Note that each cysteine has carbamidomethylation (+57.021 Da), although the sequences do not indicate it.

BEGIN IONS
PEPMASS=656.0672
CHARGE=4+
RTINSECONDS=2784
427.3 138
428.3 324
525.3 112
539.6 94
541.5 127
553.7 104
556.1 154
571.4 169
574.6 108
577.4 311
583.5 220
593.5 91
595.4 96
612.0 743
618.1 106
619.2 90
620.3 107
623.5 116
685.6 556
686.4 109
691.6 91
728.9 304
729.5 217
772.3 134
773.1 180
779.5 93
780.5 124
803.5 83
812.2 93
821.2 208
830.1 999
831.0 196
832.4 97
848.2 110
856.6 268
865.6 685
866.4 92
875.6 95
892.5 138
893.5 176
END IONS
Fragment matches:
577.4 b5+ or y16+++
583.5 b11++ or y10++
612.0 y11++
685.6 y12++
728.9 y13++ or b14++
772.3 y14++
779.5 b7+
830.1 y15++
865.6 y16++
892.5 b8+
Rank 1: VIHINDSLAN(deam)SSFGYSDNHISTTK
Conf.: 80%
Competing matches: VIHINDSLANSSFGYSDN(deam)HISTTK (10%)
From protein: Phospholipid-transporting ATPase DRS2 (DRS2, P39524)
Residues: 184-207
Species: Saccharomyces cerevisiae

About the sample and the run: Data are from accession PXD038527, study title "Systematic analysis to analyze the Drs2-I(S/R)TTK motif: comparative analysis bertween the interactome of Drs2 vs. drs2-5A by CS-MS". Sample organism: Saccharomyces cerevisiae. The study examines which proteins bind the ISTTK motif in the N-terminal tail of the yeast flippase Drs2. GFP pull-downs after in vivo DSSO crosslinking compare the interactome of Drs2-GFP with that of the drs2-5A-GFP mutant (ISTTK replaced by AAAAA). Conditions of this sample: material: cells; treatment: DSSO crosslinking 2.5 mM; extract: GFP-Trap pull-down. The sample was digested using trypsin. How were the spectra acquired? On LTQ Orbitrap Velos, using CID. Expect fragment mass errors of up to 0.5 m/z.